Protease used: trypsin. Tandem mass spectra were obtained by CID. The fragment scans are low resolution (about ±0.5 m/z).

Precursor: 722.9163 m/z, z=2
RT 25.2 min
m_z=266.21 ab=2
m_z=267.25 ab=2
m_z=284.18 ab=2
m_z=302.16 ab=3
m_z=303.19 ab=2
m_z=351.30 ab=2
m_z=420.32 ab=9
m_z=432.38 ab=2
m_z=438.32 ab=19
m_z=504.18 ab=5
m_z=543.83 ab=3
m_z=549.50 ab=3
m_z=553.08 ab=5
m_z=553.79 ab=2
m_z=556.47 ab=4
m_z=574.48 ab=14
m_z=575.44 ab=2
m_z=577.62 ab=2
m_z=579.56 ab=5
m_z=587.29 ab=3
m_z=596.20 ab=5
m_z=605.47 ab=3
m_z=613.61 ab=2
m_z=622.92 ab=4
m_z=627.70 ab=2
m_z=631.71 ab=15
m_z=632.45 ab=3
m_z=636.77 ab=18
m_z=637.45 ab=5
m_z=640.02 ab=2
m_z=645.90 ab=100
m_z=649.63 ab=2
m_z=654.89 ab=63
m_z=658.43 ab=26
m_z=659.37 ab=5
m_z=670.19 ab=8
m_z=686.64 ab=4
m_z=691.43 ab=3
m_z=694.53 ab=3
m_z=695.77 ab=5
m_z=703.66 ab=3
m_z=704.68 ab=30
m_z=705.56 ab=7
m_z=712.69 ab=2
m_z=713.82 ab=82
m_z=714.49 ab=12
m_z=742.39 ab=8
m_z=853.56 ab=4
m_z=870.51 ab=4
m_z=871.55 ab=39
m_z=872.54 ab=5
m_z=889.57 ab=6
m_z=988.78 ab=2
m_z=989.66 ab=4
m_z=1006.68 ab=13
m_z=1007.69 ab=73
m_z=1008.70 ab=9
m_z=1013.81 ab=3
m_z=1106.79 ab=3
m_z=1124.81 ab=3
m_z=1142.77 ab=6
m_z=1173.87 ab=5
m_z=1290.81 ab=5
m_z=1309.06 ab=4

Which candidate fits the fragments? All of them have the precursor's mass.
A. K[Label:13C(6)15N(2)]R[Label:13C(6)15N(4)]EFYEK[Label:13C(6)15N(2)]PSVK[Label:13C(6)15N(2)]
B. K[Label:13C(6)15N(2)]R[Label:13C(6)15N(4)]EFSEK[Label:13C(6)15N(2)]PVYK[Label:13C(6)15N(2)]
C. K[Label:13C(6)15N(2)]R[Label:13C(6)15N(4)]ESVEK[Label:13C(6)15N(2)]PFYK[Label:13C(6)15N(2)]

K[Label:13C(6)15N(2)]R[Label:13C(6)15N(4)]EFYEK[Label:13C(6)15N(2)]PSVK[Label:13C(6)15N(2)], option A.

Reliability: very high
Peak identities: {"438.32": "y4", "574.48": "y5", "703.66": "y6", "1013.81": "y8", "1142.77": "y9", "654.89": "y10++", "432.38": "b3", "579.56": "b4", "742.39": "b5", "871.55": "b6", "1007.69": "b7", "420.32": "y4-H2O", "556.47": "y5-H2O", "853.56": "b6-H2O", "989.66": "b7-H2O", "1173.87": "b9-H2O", "645.90": "b10++ or y10-H2O++", "713.82": "precursor-H2O++", "575.44": "y5 M+1", "872.54": "b6 M+1", "1008.70": "b7 M+1"}